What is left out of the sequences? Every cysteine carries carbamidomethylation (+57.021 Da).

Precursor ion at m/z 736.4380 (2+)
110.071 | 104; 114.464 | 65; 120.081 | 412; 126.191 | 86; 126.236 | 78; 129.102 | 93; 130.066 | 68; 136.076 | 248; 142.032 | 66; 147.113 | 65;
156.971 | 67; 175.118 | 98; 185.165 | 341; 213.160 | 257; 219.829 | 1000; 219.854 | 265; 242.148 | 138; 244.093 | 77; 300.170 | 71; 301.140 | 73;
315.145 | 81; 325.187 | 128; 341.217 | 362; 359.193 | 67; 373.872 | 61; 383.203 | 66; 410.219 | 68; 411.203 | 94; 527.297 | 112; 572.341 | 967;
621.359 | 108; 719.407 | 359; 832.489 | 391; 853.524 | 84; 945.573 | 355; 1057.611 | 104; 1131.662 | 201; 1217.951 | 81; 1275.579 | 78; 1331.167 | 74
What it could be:
#1 VLQWILFPVQTK [confident]
Modifications: none
Molecular formula: C73H114N16O16
Explained intensity: 60%
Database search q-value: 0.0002
Protein: Bifunctional lysine-specific demethylase and histidyl-hydroxylase NO66 (NO66, Q7K4H4)
Protein positions: 216-227
Protein's organism: Drosophila melanogaster
Residues whose order the peaks leave open: V1-L2, P8-T11
Assigned peaks: immonium F 120.08 | y1-H2O 129.10 | y1 147.11 | a2 185.17 | b2 213.16 | internal LQ 242.15 | internal WI 300.17 | internal QW 315.15 | internal PVQ 325.19 | b3 341.22 | y3-NH3 359.19 | b4 527.30 | y5 572.34 | y10-H2O²⁺ 621.36 | y6 719.41 | y7 832.49 | y8 945.57 | y9 1131.66

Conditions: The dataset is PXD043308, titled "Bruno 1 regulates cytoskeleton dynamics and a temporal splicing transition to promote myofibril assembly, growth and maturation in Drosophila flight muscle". Sample from Drosophila melanogaster. Sample conditions: material: flight muscle. Enzymatic digestion was performed using trypsin. Instrument: Q Exactive HF (fragmentation by HCD).